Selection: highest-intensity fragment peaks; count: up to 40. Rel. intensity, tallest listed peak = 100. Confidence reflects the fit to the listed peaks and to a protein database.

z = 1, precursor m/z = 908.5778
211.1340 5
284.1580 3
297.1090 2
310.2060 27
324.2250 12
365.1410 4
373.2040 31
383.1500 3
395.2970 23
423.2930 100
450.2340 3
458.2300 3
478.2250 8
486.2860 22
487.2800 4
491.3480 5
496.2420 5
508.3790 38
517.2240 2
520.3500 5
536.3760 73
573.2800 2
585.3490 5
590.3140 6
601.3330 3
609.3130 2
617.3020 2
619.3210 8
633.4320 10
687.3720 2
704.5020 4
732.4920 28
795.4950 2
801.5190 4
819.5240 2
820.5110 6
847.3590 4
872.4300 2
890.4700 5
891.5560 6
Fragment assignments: int. PVS at 284.1580 | int. PIV at 310.2060 | b3 at 324.2250 | y4 at 373.2040 | a4 at 395.2970 | b4 at 423.2930 | y5 at 486.2860 | a5 at 508.3790 | int. PIVLP at 520.3500 | b5 at 536.3760 | y6 at 585.3490 | b6 at 633.4320 | a7 at 704.5020 | b7 at 732.4920 | y8 at 795.4950 | b8-H2O at 801.5190 | b8 at 819.5240 | prec-NH3 at 891.5560
Candidate: IPIVLPVSA - 0.99
Modifications: none | Formula: C44H77N9O11 | Monoisotopic mass: 907.5743 Da | Mass error: -4.1 ppm | Intensity explained: 82% | Backbone bonds with an ion: 7 of 8 | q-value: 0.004 | Protein: Bifunctional 3'-phosphoadenosine 5'-phosphosulfate synthase 2 (PAPSS2, O95340) | Position in protein: 296-304 | Species: Homo sapiens | Neutral mass: 907.571 Da

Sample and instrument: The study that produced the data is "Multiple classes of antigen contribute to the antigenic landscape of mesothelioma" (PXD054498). organism=Homo sapiens. Experimental condition: material: pleural effusion cells; clinical group: epithelioid malignant pleural mesothelioma; extract: HLA class I peptides (W6/32 immunoprecipitation). No enzymatic digestion preceded the measurement of these peptides. Instrument = Bruker Daltonics timsTOF series.